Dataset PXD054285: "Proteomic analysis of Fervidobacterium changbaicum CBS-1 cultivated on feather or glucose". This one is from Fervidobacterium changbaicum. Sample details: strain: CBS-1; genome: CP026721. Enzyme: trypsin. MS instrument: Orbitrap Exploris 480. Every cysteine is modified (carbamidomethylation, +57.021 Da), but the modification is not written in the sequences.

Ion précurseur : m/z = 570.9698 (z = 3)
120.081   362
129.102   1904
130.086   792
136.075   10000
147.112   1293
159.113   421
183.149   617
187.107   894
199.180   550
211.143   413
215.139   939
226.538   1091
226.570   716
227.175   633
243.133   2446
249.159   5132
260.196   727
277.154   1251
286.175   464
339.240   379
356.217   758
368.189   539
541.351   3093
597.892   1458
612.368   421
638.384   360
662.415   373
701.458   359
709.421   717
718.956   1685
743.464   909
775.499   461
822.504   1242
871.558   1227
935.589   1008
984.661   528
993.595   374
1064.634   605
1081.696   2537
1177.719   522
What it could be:
* VDEYFDQILEALKK, probability 60%
Precursor neutral mass: 1709.888 Da
Matched peaks: 120.081 immonium F, 129.102 y1-H2O, 130.086 y1-NH3, 136.075 immonium Y, 147.112 y1, 187.107 a2, 286.175 y5-NH3^2, 356.217 int(ILE), 701.458 y6